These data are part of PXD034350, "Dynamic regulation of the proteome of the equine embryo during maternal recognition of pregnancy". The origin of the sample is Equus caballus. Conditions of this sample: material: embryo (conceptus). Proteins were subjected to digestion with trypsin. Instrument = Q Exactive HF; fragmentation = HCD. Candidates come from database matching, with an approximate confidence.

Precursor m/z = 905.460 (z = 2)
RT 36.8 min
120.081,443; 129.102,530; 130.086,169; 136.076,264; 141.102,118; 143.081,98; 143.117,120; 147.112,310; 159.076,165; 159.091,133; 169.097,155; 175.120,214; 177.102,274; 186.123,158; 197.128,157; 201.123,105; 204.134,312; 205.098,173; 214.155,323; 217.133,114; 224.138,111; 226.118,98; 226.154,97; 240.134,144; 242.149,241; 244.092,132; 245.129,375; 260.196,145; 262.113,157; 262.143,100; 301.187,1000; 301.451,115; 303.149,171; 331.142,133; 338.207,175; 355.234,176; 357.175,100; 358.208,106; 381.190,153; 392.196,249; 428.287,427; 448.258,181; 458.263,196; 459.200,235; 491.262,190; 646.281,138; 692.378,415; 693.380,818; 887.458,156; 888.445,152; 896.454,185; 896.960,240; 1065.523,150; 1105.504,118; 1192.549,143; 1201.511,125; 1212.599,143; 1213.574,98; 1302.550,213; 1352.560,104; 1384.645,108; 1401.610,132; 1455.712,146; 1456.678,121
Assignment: QLLAD(+57.02)FSC(+57.02)DKFPAIK [90%]
Modified residues: carbamidomethylation on D5 and carbamidomethylation on C8
Chemical formula: C82H128N20O24S
Calculated mass: 1808.9131 Da
Intensity explained: 31%
Bond coverage: 8 of 14
Measured neutral mass: 1808.905 Da
Order not shown by the fragments: Q1-L2, S7-F11, P12-A13
Matched peaks:
y1-H2O 129.10
immonium F 120.08
y4 428.29
a2 214.16
y1 147.11
b2 242.15
parent-NH3++ 896.96
parent-H2O++ 896.45
b3 355.23
b3-NH3 338.21
y1-NH3 130.09
y9 1065.52
y12 1455.71
y2 260.20
y10 1212.60
b2-H2O 224.14
y11 1384.65
int(LAD(+57.02)) 357.18